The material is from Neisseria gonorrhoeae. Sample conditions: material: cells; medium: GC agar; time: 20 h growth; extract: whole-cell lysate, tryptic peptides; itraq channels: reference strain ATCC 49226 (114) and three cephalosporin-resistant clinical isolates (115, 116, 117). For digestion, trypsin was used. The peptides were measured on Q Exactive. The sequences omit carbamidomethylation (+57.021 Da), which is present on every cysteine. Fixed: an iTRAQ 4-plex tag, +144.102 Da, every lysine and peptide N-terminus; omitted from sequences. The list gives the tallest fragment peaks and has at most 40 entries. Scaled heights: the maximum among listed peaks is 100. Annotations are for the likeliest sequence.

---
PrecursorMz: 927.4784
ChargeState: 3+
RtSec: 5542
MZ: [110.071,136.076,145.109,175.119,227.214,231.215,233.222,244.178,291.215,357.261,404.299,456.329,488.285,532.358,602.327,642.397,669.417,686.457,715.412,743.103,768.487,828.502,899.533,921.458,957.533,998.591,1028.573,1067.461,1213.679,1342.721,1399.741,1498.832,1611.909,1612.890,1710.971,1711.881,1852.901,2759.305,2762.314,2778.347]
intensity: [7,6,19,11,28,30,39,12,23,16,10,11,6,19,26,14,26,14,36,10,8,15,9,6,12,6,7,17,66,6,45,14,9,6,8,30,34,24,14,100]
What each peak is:
291.215 y1
404.299 y2
532.358 y4
669.417 y5
768.487 y6
899.533 y7
998.591 y8
488.285 b3
602.327 b4
715.412 b5
828.502 b6
957.533 b7
1028.573 b8
110.071 imm(H)
136.076 imm(Y)
145.109 whole tag
Potential peptides:
1. LTENLIEATSDCGAYVMVHGALK | 99%
Modified residues: only the fixed ones
Formula: C115[13C]6H198N30[15N]2O38S2
Calculated monoisotopic mass: 2779.4128 Da
Precursor mass error: +0.2 ppm
Matched intensity: 29%
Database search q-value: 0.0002
Taxon: Neisseria gonorrhoeae
Observed mass: 2779.413 Da
Probable second peptide in the scan: VLVGEPSVEDTIAILR (2+), giving y1 175.119, b2 357.261, b3 456.329, b5 642.397, y6 686.457, y11 1213.679, y12 1342.721, y13 1399.741